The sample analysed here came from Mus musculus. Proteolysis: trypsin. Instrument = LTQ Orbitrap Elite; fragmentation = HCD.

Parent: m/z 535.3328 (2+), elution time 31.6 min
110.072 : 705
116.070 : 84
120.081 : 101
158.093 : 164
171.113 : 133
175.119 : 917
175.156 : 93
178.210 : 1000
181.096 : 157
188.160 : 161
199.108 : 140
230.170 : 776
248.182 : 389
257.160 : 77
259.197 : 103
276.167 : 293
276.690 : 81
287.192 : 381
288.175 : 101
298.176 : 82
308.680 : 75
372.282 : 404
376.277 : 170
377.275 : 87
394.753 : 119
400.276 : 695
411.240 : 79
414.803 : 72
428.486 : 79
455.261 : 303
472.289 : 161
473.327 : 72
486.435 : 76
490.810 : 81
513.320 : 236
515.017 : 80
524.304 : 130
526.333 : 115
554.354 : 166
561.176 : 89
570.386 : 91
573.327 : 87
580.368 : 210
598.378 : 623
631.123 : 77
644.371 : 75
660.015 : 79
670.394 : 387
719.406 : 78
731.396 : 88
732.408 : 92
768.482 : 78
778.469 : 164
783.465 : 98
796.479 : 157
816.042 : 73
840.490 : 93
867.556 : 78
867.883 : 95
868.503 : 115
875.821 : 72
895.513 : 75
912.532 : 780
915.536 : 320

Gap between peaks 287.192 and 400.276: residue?
Taking the difference yields 113.084, in agreement with leucine or isoleucine (L/I), residue mass 113.084.

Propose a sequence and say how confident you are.
[TMT6plex]-GLPTPTVR (99%)

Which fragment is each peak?
175.119 (y(1)) | 230.170 (intact tag) | 400.276 (b(2)) | 598.378 (b(4)) | 372.282 (a(2)) | 670.394 (y(6)) | 287.192 (b(1)) | 455.261 (y(4)-NH3) | 580.368 (b(4)-H2O) | 778.469 (b(6)-H2O) | 158.093 (y(1)-NH3) | 472.289 (y(4)) | 796.479 (b(6)) | 526.333 (precursor-H2O(2+)) | 259.197 (a(1)) | 783.465 (y(7)) | 570.386 (a(4)) | 298.176 (internal PTV) | 768.482 (a(6)) | 257.160 (y(2)-NH3)